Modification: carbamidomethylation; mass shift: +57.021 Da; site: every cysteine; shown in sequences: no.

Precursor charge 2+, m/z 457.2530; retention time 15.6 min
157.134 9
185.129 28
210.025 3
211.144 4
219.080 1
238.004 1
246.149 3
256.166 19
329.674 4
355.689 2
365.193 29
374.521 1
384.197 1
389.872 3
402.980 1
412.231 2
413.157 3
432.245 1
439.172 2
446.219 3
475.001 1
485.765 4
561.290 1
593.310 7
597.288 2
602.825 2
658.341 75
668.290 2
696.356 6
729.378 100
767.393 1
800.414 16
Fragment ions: 432.25 y4, 561.29 y5 +E, 658.34 y6 +P, 329.67 y6^2, 729.38 y7 +A, 365.19 y7^2, 800.41 y8 +A, 185.13 b2 +IA, 256.17 b3 +A, 767.39 b8, 157.13 a2
Ranked matches: {"IAAPEGVEK": 0.99}
Elemental formula: C40H68N10O14
Calculated monoisotopic mass: 912.4916 Da
Error: -0.2 ppm
Backbone bonds with an ion: 6 of 8
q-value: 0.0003
Protein match: Uracil phosphoribosyltransferase (upp, P67395)
Position in protein: 161-169
Taxon: Staphylococcus aureus
Cleavage: one end was not made by the enzyme
Order not shown by the fragments: G6-E8

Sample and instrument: Sampled organism(s): Staphylococcus aureus. Peptides were produced with trypsin as the protease. The spectra come from LTQ Orbitrap, and fragmentation was by CID.